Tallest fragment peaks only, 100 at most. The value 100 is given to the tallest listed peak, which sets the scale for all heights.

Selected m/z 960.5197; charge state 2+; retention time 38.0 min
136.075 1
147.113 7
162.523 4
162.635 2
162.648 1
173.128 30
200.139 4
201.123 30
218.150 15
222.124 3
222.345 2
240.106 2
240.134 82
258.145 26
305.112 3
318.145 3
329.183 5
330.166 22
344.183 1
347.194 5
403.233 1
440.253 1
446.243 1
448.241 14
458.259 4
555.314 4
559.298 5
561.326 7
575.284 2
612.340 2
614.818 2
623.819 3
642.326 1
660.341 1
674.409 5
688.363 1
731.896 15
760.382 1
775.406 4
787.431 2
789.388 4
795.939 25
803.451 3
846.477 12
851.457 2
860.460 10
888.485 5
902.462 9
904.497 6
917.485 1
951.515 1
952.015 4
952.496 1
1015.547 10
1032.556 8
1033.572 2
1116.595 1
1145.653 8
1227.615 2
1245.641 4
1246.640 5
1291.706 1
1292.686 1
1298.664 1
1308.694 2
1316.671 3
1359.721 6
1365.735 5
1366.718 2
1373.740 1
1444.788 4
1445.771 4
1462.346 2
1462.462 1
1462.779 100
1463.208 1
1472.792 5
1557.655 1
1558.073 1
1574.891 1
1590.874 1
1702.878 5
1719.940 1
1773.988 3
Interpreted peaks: 147.11 is y1, 218.15 is y2, 347.19 is y3, 448.24 is y4, 561.33 is y5, 674.41 is y6, 803.45 is y7, 904.50 is y8, 1032.56 is y9, 1145.65 is y10, 1308.69 is y11, 1365.74 is y12, 1462.78 is y13, 731.90 is y13^2, 1590.87 is y14, 795.94 is y14^2, 1719.94 is y15, 860.46 is y15^2, 201.12 is b2, 330.17 is b3, 458.26 is b4, 555.31 is b5, 612.34 is b6, 775.41 is b7, 888.49 is b8, 559.30 is b10^2, 1246.64 is b11, 623.82 is b11^2, 1359.72 is b12, 1472.79 is b13, 787.43 is b14^2, 1702.88 is b15, 200.14 is y2-18, 329.18 is y3-18, 1015.55 is y9-17, 1444.79 is y13-18, 1445.77 is y13-17, 851.46 is y15-18^2, 440.25 is b4-18, 614.82 is b11-18^2, 173.13 is a2, 951.52 is precursor-18^2, 952.02 is precursor-17^2, 240.13 is EK-18 internal, 258.15 is EK internal, 318.15 is PGY internal, 344.18 is TEI internal, 446.24 is KPGY internal, 136.08 is immonium Y
Match: SIEKPGYIQTEIITEAK (99%)
Mods: none
Calculated monoisotopic mass: 1919.0252 Da
Error: -0.2 ppm
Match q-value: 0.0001
From protein: PDZ and LIM domain protein Zasp (PSYICH_LOCUS8488, A0A9P0CZ39)
Position in protein: 835-851
Species: Psylliodes chrysocephalus

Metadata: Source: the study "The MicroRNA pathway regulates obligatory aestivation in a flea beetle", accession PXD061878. Sampled organism(s): Psylliodes chrysocephalus. Recorded for this sample: material: whole body, adult females (pool of 4). The peptides result from digestion with trypsin. Note that the data were acquired on Q Exactive with HCD fragmentation.